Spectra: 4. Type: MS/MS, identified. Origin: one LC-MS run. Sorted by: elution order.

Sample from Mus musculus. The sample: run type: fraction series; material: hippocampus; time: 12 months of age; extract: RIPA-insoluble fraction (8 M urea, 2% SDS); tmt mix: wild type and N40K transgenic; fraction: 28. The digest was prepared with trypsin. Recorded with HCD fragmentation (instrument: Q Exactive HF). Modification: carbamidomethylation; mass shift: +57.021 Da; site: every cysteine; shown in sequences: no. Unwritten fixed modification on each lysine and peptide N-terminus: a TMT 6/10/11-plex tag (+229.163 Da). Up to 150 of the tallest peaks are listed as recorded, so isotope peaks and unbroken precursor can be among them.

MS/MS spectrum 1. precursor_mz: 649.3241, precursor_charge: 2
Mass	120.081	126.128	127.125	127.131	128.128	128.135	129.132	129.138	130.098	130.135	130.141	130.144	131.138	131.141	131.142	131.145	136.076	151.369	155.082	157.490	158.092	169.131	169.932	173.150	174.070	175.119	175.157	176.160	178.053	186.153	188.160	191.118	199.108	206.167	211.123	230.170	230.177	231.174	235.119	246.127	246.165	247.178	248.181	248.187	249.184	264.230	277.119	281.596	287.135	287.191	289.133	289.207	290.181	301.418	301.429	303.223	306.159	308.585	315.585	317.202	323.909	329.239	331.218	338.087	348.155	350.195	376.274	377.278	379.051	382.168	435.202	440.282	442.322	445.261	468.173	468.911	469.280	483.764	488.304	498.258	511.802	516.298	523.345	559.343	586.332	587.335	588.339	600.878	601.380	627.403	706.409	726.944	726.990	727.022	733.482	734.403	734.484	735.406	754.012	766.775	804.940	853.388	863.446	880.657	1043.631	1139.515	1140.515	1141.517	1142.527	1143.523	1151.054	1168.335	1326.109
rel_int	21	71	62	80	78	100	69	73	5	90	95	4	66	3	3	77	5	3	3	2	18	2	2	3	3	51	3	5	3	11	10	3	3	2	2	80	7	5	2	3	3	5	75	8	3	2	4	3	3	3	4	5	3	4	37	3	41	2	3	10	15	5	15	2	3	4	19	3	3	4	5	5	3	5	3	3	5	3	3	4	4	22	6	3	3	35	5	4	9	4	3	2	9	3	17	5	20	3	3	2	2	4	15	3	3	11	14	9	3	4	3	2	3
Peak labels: 128.14 [tag reporter] | 130.14 [tag reporter] | 130.14 [tag reporter] | 127.13 [tag reporter] | 230.17 [cleaved tag] | 128.13 [tag reporter] | 131.15 [tag reporter] | 129.14 [tag reporter] | 126.13 [tag reporter] | 129.13 [tag reporter] | 131.14 [tag reporter] | 127.13 [tag reporter] | 175.12 [y1] | 306.16 [y2] | 587.34 [b4] | 516.30 [b3] | 120.08 [imm(F)] | 158.09 [y1-NH3] | 863.45 [b6] | 317.20 [b1] | 231.17 [cleaved tag 13C] | 435.20 [y3] | 734.40 [b5] | 588.34 [b4 13C] | 445.26 [b2] | 289.21 [a1] | 853.39 [y7] | 130.14 [tag reporter] | 289.13 [y2-NH3] | 735.41 [b5 13C] | 131.14 [tag reporter] | 488.30 [a3] | 348.16 [internal-AFE] | 706.41 [a5] | 559.34 [a4] | 131.14 [tag reporter]
Shortlist:
1. SQAAFEEMR (0.99)
Theoretical neutral mass: 1296.6335 Da
Bond coverage: 8 of 8
Neutral mass: 1296.634 Da
Stretches of unproven order: none

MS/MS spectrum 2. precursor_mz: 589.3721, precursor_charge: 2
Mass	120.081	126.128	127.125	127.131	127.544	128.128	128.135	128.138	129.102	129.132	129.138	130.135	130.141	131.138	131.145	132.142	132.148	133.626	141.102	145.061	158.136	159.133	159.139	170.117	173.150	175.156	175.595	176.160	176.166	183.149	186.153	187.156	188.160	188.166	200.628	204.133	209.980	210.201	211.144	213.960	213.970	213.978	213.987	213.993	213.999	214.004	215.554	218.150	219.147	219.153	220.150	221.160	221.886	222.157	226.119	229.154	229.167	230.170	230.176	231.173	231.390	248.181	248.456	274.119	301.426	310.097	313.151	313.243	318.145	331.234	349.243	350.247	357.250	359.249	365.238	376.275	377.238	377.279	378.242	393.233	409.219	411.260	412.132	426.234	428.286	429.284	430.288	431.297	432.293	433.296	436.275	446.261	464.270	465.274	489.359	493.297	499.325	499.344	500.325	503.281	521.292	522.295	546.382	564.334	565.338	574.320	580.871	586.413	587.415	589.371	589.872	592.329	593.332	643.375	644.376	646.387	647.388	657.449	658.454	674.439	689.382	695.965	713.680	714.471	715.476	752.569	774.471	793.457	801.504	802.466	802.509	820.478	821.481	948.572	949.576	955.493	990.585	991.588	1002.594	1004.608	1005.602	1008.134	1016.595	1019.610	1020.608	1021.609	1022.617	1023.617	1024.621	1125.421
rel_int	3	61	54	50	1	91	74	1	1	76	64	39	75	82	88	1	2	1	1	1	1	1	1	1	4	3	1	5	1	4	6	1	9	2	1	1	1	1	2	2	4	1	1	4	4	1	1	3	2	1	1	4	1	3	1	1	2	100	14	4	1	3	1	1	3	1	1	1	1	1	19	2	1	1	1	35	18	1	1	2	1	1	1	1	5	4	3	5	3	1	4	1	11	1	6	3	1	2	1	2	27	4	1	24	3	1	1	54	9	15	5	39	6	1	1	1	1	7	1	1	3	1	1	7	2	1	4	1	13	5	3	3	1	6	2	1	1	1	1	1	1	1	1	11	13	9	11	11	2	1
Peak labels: 230.17 [cleaved tag] | 128.13 [tag reporter] | 131.15 [tag reporter] | 131.14 [tag reporter] | 129.13 [tag reporter] | 130.14 [tag reporter] | 128.14 [tag reporter] | 129.14 [tag reporter] | 126.13 [tag reporter] | 586.41 [y3] | 127.13 [tag reporter] | 127.13 [tag reporter] | 592.33 [b4] | 130.14 [tag reporter] | 376.28 [y1] | 521.29 [b3] | 564.33 [a4] | 349.24 [a1] | 377.24 [b1] | 589.37 [prec^2] | 801.50 [y6] | 464.27 [b2] | 587.42 [y3 13C] | 714.47 [y5] | 657.45 [y4] | 593.33 [b4 13C] | 489.36 [y2] | 589.87 [prec^2 13C] | 802.47 [b6] | 436.28 [a2] | 231.17 [cleaved tag 13C] | 522.30 [b3 13C] | 183.15 [internal-PL-CO] | 774.47 [a6] | 493.30 [a3] | 565.34 [a4 13C] | 689.38 [b5] | 802.51 [y6 13C] | 120.08 [imm(F)] | 132.15 [tag reporter 13C] | 350.25 [a1 13C] | 211.14 [internal-PL] | 715.48 [y5 13C] | 503.28 [b3-H2O] | 377.28 [y1 13C] | 132.14 [tag reporter 13C] | 378.24 [b1 13C] | 465.27 [b2 13C] | 359.25 [y1-NH3] | 128.14 [tag reporter] | 313.15 [internal-SGAP] | 658.45 [y4 13C] | 226.12 [internal-GAP] | 446.26 [b2-H2O] | 574.32 [b4-H2O] | 145.06 [internal-SG]
Shortlist:
1. FSGAPLK (0.99)
Theoretical neutral mass: 1176.7272 Da
Bond coverage: 6 of 6
Neutral mass: 1176.730 Da
Stretches of unproven order: none

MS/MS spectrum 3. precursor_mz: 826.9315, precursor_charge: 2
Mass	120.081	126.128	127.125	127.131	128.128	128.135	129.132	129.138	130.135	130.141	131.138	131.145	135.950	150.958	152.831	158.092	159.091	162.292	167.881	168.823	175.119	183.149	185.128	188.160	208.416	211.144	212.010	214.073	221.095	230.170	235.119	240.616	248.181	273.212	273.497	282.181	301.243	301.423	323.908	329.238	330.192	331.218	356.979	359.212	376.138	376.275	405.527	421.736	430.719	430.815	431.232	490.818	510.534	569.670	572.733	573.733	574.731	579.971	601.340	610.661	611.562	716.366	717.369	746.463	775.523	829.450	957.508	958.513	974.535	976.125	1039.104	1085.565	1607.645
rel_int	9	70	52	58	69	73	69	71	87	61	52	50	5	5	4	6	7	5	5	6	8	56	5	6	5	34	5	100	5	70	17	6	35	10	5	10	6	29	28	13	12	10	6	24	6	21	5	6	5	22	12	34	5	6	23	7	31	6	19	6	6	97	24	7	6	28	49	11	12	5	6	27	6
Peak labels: 716.37 [b4] | 130.14 [tag reporter] | 128.14 [tag reporter] | 129.14 [tag reporter] | 126.13 [tag reporter] | 230.17 [cleaved tag] | 128.13 [tag reporter] | 129.13 [tag reporter] | 130.14 [tag reporter] | 127.13 [tag reporter] | 131.14 [tag reporter] | 127.13 [tag reporter] | 131.15 [tag reporter] | 957.51 [b6] | 829.45 [b5] | 1085.57 [b7] | 717.37 [b4 13C] | 359.21 [b1] | 601.34 [b3] | 431.23 [y4] | 958.51 [b6 13C] | 282.18 [internal-PLA] | 331.22 [a1] | 221.10 [y2]
Shortlist:
1. ELEDIQQHPLAM (0.99)
Theoretical neutral mass: 1651.8442 Da
Bond coverage: 8 of 11
Neutral mass: 1651.848 Da
Stretches of unproven order: L2-E3, P9-L10, A11-M12

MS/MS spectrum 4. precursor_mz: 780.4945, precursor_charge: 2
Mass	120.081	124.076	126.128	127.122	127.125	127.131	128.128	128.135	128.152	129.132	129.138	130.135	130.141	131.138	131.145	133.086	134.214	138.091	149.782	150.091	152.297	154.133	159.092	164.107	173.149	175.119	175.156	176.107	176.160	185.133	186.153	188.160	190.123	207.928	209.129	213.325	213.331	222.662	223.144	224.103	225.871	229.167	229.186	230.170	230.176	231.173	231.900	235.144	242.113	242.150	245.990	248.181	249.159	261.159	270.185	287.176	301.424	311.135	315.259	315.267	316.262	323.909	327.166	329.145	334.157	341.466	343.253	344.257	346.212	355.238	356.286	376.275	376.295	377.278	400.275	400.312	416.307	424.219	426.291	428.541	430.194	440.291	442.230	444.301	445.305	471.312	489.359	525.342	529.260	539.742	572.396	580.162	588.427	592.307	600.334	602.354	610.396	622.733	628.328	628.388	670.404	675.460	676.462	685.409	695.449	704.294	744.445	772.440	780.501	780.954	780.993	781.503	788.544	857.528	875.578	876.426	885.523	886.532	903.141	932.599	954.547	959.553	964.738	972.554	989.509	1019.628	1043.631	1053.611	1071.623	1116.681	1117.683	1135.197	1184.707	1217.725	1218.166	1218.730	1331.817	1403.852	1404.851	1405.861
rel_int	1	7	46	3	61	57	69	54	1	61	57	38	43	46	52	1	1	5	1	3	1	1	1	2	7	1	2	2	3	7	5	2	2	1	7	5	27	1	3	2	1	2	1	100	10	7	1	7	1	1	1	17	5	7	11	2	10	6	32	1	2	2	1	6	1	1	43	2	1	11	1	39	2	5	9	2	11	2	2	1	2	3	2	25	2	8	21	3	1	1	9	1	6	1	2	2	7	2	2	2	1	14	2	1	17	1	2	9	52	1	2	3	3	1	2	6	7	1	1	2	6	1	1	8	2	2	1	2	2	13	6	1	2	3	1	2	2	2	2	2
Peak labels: 230.17 [cleaved tag] | 128.13 [tag reporter] | 127.13 [tag reporter] | 129.13 [tag reporter] | 129.14 [tag reporter] | 127.13 [tag reporter] | 128.14 [tag reporter] | 131.15 [tag reporter] | 126.13 [tag reporter] | 131.14 [tag reporter] | 130.14 [tag reporter] | 343.25 [b1] | 376.28 [y1] | 130.14 [tag reporter] | 315.26 [a1] | 444.30 [b2] | 489.36 [y2] | 675.46 [y4] | 1116.68 [y9] | 416.31 [a2] | 772.44 [b6] | 972.55 [b8] | 231.17 [cleaved tag 13C] | 885.52 [b7] | 588.43 [y3] | 1117.68 [y9 13C] | 329.15 [internal-PSGS] | 954.55 [b8-H2O] | 377.28 [y1 13C] | 1217.73 [y10] | 788.54 [y5] | 127.12 [tag reporter] | 344.26 [b1 13C] | 1019.63 [y8] | 744.45 [a6] | 1071.62 [b9] | 676.46 [y4 13C] | 932.60 [y7] | 628.39 [b4] | 1218.73 [y10 13C] | 1184.71 [b10] | 442.23 [internal-PSGSI] | 224.10 [internal-PSG-H2O] | 426.29 [b2-H2O] | 875.58 [y6] | 316.26 [a1 13C] | 1053.61 [b9-H2O] | 445.31 [b2 13C] | 529.26 [internal-PSGSIS] | 1043.63 [a9] | 857.53 [a7] | 685.41 [b5] | 886.53 [b7 13C] | 242.11 [internal-PSG]
Shortlist:
1. LTPSGSISVIK (0.99)
Theoretical neutral mass: 1558.9700 Da
Bond coverage: 10 of 10
Neutral mass: 1558.974 Da
Stretches of unproven order: none